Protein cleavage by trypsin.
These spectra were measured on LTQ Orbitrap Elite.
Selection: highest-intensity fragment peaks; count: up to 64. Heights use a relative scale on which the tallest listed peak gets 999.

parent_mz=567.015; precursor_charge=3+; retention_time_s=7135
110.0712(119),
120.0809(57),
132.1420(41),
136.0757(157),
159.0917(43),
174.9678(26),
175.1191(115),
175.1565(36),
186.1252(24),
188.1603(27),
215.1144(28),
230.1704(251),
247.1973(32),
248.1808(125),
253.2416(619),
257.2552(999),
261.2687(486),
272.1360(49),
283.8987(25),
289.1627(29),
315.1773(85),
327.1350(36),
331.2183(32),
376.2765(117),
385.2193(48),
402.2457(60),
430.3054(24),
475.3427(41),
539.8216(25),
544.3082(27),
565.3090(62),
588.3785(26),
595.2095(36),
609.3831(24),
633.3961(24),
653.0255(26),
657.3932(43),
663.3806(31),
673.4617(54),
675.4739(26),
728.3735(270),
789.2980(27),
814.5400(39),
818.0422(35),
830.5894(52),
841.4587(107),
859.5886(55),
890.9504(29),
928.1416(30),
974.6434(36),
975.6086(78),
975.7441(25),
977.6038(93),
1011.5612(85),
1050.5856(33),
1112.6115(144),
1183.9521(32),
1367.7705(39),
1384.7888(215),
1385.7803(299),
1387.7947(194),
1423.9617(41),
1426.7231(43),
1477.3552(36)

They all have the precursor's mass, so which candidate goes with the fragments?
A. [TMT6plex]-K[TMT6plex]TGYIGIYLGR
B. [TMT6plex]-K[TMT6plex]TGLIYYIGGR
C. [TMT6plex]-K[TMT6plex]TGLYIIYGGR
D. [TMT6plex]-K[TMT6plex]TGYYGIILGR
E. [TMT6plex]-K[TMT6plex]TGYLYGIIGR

Answer: B
Matching the b and y ions to the spectrum gives 3 for A, 8 for B, 6 for C, 3 for D and 3 for E.

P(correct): 0.99
Identified fragments:
y1	175.1191
y3	289.1627
y4	402.2457
y5	565.3090
y6	728.3735
y7	841.4587
y9	1011.5612
y10	1112.6115
y2-NH3	215.1144
y3-NH3	272.1360
y4-NH3	385.2193
imm Y	136.0757
cleaved tag	230.1704